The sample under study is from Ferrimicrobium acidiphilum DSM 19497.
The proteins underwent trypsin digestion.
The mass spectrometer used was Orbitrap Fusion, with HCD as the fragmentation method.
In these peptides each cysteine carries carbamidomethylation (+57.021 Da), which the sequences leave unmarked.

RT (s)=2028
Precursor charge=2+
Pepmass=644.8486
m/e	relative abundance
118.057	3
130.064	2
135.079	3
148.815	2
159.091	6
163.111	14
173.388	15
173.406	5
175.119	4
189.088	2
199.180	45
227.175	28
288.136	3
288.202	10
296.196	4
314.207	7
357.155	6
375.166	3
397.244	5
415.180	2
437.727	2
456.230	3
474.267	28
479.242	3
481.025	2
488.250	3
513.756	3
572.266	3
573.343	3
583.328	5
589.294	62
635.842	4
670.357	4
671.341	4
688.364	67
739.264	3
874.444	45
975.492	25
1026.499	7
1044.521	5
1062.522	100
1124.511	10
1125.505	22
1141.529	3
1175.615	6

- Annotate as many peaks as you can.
  175.12,y1 +R
288.20,y2 +L
474.27,y4 +GE
589.29,y5 +N[Deamidated]
688.36,y6 +V
874.44,y7 +W
437.73,y7^2
975.49,y8 +T
488.25,y8^2
1062.52,y9 +S
1175.62,y10 +L
227.18,b2 +LL
314.21,b3 +S
572.27,y5-17
670.36,y6-18
671.34,y6-17
479.24,y8-18^2
1044.52,y9-18
296.20,b3-18
397.24,b4-18
583.33,b5-18
199.18,a2
635.84,prec-18^2
189.09,int(ST)
288.14,int(TW)
357.16,int(STW-18)
375.17,int(STW)
415.18,int(N[Deamidated]GEL)
159.09,imm. W

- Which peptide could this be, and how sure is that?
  {"LLSTWVN[Deamidated]GELR": "firm, 99%"}